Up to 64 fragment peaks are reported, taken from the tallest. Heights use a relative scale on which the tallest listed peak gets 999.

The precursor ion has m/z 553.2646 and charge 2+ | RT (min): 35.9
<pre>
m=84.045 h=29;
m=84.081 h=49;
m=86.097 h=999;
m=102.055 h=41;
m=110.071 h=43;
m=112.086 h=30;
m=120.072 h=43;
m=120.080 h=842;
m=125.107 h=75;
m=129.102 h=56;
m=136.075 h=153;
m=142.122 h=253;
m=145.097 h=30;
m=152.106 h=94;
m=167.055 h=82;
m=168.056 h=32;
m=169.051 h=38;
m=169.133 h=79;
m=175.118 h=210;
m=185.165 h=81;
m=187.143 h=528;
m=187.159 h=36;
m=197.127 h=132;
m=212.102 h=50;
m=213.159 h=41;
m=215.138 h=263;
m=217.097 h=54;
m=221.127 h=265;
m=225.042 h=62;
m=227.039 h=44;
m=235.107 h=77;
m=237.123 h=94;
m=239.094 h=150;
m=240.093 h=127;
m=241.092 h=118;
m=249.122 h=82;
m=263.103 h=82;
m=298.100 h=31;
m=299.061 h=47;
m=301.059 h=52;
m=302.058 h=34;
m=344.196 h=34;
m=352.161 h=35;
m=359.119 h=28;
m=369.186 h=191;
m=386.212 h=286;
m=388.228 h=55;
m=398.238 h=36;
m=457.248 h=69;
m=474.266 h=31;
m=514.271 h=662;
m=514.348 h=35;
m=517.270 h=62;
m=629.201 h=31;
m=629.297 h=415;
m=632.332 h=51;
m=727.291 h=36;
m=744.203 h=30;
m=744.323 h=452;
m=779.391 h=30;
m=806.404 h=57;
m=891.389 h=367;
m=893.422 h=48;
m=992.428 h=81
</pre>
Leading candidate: LTFDDGAPNR, probability 0.99
Mods: none
Matched intensity: 71%
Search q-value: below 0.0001
Protein match: Nitroreductase (NITMOv2_0027, A0A0K2G684)
Position in protein: 94-103
Protein's organism: Nitrospira moscoviensis
Measured neutral mass: 1104.515 Da
Peak labels:
y1+	175.118
y3+	386.212
y4+	457.248
y5+	514.271
y6+	629.297
y7+	744.323
y8+	891.389
y9+	992.428
b2+	215.138
y3-NH3+	369.186
y7-NH3+	727.291
b2-H2O+	197.127
b3-H2O+	344.196
a2+	187.143
internal PN	212.102
internal TF-CO	221.127
internal FD-CO	235.107
internal TF	249.122
internal FD	263.103
internal DDGA	359.119
immonium L/I	86.097
immonium R-NH3	112.086
immonium F	120.080

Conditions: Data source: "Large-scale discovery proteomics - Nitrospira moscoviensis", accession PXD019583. Sample organism: Nitrospira moscoviensis. Recorded for this sample: run type: fraction series; strain: M-1; genome: NZ_CP011801.1; material: cells; medium: NOB mineral salts medium with nitrite; setting: membrane bioreactor, steady state; extract: soluble protein fraction, high pH reversed-phase fractionated; fraction: high pH fraction 8. The digest was prepared with trypsin. Data acquired on Q Exactive.